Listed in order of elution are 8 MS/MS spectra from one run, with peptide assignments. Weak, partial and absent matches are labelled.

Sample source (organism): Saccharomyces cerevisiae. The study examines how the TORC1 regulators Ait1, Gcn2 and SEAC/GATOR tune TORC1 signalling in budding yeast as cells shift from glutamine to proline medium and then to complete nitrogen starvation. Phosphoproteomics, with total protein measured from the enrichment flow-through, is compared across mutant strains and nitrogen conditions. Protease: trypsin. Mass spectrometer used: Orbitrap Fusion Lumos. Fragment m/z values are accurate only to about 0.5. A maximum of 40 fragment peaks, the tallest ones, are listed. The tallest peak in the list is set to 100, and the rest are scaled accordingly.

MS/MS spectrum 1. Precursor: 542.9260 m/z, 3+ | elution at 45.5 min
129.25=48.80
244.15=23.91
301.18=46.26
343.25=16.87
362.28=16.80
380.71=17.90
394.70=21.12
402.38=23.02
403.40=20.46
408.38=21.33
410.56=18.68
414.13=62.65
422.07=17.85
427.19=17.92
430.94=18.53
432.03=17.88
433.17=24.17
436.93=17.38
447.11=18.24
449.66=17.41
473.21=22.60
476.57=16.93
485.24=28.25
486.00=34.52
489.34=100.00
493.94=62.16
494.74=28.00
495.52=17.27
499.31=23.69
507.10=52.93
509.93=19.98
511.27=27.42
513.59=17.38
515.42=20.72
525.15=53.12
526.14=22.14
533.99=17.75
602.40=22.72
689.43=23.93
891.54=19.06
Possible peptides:
1. KNDSPDS(+79.97)NSISVRK - low
2. KNDS(+79.97)PDSNSISVRK - very low
3. KNDSPDSNS(+79.97)ISVRK - very low
The fragments leave the site open.
Neutral mass: 1625.756 Da
Ions assigned (top candidate): 129.25 -> y1-H2O | 402.38 -> y3 or y7++ | 427.19 -> b4-H2O | 436.93 -> y8-H3PO4++ | 486.00 -> y8++ | 489.34 -> y4 | 513.59 -> b9++ | 525.15 -> b5-NH3 | 526.14 -> b5-NH3 isotope | 602.40 -> y5 | 689.43 -> y6

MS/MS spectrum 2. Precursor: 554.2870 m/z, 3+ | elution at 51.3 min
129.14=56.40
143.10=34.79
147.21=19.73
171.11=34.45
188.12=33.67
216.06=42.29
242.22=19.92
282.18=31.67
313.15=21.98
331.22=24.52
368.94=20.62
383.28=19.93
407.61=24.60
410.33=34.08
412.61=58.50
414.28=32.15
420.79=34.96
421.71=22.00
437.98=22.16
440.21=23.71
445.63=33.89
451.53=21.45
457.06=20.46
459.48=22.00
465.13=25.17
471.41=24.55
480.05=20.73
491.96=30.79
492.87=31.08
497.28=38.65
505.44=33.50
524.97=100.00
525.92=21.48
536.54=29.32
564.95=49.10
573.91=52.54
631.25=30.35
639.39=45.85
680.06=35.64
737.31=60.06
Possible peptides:
1. NTSPDPALKPKT(+79.97)PSK - high
2. NTSPDPALKPKTPS(+79.97)K - very low
The fragments leave the site open.
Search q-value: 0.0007
Neutral mass: 1659.839 Da
Ions assigned (top candidate): 129.14 -> y1-H2O | 147.21 -> y1 | 188.12 -> a2 | 216.06 -> b2 | 313.15 -> y3-H2O | 331.22 -> y3 | 383.28 -> y10+++ or b4-NH3 | 414.28 -> y4-H3PO4 | 573.91 -> y10++ | 631.25 -> y11++ | 639.39 -> y6-H3PO4 | 680.06 -> y12++ | 737.31 -> y6

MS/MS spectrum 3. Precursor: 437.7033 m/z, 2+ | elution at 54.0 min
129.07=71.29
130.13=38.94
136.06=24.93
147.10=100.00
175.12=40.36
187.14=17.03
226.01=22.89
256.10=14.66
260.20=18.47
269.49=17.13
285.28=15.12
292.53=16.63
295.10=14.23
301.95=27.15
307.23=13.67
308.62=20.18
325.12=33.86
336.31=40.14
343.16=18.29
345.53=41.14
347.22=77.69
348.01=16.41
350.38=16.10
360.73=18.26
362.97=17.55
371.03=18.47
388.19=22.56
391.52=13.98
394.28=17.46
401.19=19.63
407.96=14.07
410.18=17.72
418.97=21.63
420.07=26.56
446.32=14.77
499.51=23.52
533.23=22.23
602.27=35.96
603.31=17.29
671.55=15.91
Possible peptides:
1. SSS(+79.97)SVSLK - high
2. SSSS(+79.97)VSLK - very low
The fragments leave the site open.
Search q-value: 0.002
Neutral mass: 873.392 Da
Ions assigned (top candidate): 129.07 -> y1-H2O | 147.10 -> y1 or a2 | 175.12 -> b2 | 260.20 -> y2 | 347.22 -> y3 | 394.28 -> y7++ | 446.32 -> y4 | 533.23 -> y5 | 602.27 -> y6-H3PO4 | 603.31 -> y6-H3PO4 isotope

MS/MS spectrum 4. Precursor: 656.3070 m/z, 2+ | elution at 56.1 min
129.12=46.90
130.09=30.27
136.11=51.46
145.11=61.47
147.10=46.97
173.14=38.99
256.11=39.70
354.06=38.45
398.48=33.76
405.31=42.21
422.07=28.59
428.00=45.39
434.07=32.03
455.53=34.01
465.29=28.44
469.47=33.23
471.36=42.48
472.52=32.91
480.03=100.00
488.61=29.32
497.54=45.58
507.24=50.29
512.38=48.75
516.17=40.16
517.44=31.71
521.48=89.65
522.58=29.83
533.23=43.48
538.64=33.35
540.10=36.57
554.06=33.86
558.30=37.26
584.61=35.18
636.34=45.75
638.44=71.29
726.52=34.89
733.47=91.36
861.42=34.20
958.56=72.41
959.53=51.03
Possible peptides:
1. TAT(+79.97)PQSLQGSNK - very high
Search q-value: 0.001
Neutral mass: 1310.599 Da
Ions assigned: 129.12 -> y1-H2O | 145.11 -> a2 | 147.10 -> y1 | 173.14 -> b2 | 256.11 -> b3-H3PO4 | 354.06 -> b3 | 405.31 -> y4 | 422.07 -> y8-H2O++ | 480.03 -> y9++ | 533.23 -> y5 | 733.47 -> y7 | 861.42 -> y8 | 958.56 -> y9 | 959.53 -> y9 isotope

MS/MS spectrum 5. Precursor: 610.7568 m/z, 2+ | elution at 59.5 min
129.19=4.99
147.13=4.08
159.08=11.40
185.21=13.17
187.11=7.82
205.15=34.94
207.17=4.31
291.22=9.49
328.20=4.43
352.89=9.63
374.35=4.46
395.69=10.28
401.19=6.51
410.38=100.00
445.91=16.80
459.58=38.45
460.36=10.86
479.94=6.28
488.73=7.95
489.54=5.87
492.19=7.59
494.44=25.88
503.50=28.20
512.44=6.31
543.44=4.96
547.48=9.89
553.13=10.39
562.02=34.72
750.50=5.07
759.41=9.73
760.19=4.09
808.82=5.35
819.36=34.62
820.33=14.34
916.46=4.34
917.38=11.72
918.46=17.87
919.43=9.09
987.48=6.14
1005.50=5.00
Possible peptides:
1. S(+79.97)HERPDDVSV - very high
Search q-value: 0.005
Neutral mass: 1219.499 Da
Ions assigned: 187.11 -> y2-H2O | 205.15 -> y2 | 207.17 -> b2-H3PO4 | 352.89 -> b6-H3PO4++ | 401.19 -> y4-H2O | 410.38 -> b7-H3PO4++ | 459.58 -> b8-H3PO4++ or b7++ | 492.19 -> b4-H3PO4 | 503.50 -> b9-H3PO4++ | 562.02 -> precursor-H3PO4++ | 819.36 -> b7-H3PO4 | 820.33 -> b7-H3PO4 isotope | 916.46 -> y8 | 917.38 -> b7 | 918.46 -> b8-H3PO4 | 919.43 -> b8-H3PO4 isotope | 1005.50 -> b9-H3PO4

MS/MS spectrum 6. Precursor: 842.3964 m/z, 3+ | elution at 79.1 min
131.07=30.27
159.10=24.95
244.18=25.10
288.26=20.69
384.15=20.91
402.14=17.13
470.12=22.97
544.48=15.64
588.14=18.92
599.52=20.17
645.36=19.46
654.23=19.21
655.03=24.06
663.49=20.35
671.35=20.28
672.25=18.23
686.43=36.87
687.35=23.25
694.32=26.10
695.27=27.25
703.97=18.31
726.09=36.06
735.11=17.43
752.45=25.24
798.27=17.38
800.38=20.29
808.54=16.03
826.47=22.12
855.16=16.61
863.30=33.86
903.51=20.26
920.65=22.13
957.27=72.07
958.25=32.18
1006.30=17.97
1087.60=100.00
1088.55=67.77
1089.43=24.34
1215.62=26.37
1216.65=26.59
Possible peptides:
1. SAENISTGS(+79.97)PTGKQPSSEVNLGER - moderate
2. SAENIST(+79.97)GSPTGKQPSSEVNLGER - very low
3. SAENISTGSPT(+79.97)GKQPSSEVNLGER - very low
The fragments leave the site open.
Neutral mass: 2524.167 Da
Ions assigned (top candidate): 131.07 -> a2 | 159.10 -> b2 | 288.26 -> b3 | 384.15 -> b4-H2O | 402.14 -> b4 | 544.48 -> y10++ | 663.49 -> y12-H2O++ | 687.35 -> y6 | 800.38 -> y15++ | 863.30 -> y17-H3PO4++ | 903.51 -> y8 | 920.65 -> b19-H3PO4++ | 957.27 -> y19-H3PO4++ | 1087.60 -> y10 | 1088.55 -> y10 isotope | 1215.62 -> y11

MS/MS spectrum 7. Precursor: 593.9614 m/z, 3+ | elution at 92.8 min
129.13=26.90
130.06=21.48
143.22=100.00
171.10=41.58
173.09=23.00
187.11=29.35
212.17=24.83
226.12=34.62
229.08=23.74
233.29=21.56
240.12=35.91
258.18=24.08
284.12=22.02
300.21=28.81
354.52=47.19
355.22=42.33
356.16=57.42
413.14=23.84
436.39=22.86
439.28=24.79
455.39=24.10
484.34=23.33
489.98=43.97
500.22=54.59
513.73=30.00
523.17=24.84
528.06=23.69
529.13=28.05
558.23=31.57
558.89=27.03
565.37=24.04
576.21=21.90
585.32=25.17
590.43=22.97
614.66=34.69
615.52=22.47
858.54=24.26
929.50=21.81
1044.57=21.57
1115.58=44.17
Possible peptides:
1. AVTS(+79.97)IIADADENPQKK - low
2. AVT(+79.97)SIIADADENPQKK - very low
The fragments leave the site open.
Neutral mass: 1778.862 Da
Ions assigned (top candidate): 129.13 -> y1-H2O | 143.22 -> a2 | 171.10 -> b2 | 258.18 -> y2-NH3 | 413.14 -> b9-H3PO4++ | 439.28 -> b4 | 500.22 -> y4 | 523.17 -> y9++ | 558.23 -> y10++ | 614.66 -> y5 or y11++ | 858.54 -> y7 | 929.50 -> y8 | 1044.57 -> y9 | 1115.58 -> y10

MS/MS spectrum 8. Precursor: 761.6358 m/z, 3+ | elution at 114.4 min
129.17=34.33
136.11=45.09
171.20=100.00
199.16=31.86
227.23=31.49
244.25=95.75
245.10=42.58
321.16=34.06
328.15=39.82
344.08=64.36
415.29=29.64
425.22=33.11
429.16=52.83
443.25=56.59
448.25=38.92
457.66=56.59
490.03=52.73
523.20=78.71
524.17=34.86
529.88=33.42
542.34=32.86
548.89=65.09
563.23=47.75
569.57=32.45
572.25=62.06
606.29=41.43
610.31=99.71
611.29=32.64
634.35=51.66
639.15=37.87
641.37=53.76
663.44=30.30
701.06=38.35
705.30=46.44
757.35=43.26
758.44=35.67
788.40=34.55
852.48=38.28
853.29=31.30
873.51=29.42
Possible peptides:
1. VVDDLIEDS(+79.97)DDDDFSSDSSK - high
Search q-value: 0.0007
Neutral mass: 2281.886 Da
Ions assigned: 171.20 -> a2 | 199.16 -> b2 | 321.16 -> y3 | 429.16 -> b4 | 523.20 -> y5 | 524.17 -> y5 isotope | 542.34 -> b5 or b10-H3PO4++ | 610.31 -> y6 | 611.29 -> y6 isotope | 757.35 -> y7 | 788.40 -> b14-H3PO4++